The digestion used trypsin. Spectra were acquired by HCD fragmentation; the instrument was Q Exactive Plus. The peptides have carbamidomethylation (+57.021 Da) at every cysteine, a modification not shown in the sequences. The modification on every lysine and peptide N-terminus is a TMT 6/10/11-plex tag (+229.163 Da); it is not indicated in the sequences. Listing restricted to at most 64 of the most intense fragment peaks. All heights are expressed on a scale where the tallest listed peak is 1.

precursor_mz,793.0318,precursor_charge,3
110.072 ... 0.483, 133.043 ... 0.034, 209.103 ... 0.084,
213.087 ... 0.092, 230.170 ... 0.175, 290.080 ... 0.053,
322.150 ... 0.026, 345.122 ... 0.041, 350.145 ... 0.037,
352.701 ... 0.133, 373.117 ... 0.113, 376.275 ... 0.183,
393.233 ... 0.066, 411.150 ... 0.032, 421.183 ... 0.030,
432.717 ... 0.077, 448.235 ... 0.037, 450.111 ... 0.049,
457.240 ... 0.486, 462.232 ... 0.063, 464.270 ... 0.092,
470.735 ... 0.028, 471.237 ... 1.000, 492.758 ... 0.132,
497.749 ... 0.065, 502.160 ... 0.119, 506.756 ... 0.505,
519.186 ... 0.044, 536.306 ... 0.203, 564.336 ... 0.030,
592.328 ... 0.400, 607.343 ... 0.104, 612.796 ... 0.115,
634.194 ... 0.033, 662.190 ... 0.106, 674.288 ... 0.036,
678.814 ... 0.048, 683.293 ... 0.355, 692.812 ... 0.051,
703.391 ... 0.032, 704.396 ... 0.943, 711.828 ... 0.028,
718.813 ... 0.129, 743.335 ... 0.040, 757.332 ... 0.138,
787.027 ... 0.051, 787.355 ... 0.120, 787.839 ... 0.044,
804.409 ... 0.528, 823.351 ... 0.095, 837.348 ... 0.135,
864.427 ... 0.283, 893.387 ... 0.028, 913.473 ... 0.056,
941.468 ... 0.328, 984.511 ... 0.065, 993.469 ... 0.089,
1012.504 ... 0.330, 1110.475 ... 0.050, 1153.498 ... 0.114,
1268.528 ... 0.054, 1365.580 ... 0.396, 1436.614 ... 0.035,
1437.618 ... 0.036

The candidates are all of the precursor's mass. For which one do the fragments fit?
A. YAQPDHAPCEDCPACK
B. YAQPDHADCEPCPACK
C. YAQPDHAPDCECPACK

YAQPDHAPDCECPACK, choice C.

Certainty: 99%
Matched peaks: y1 (376.275) | y2 (536.306) | y3 (607.343) | y4 (704.396) | y4^2+ (352.701) | y5 (864.427) | y5^2+ (432.717) | y6 (993.469) | y7 (1153.498) | y8 (1268.528) | y9 (1365.580) | y9^2+ (683.293) | y10 (1436.614) | y10^2+ (718.813) | y13^2+ (893.387) | b1 (393.233) | b2 (464.270) | b3 (592.328) | b5 (804.409) | b6 (941.468) | b6^2+ (471.237) | b7 (1012.504) | b7^2+ (506.756) | b9^2+ (612.796) | b10^2+ (692.812) | b11^2+ (757.332) | b12^2+ (837.348) | y9-18^2+ (674.288) | b6-18^2+ (462.232) | b7-18^2+ (497.749) | a3 (564.336) | a6 (913.473) | a7 (984.511) | p-18^3+ (787.027) | int. HA (209.103) | int. PD (213.087) | int. CE (290.080) | int. PDH (350.145) | int. PDC (373.117) | int. PDHA (421.183) | int. CEC (450.111) | int. PDCE (502.160) | int. PDCEC (662.190) | immonium H (110.072) | immonium C(cam) (133.043) | tag ion (230.170) | p-18^3+ M+1 (787.355) | y10 M+1 (1437.618)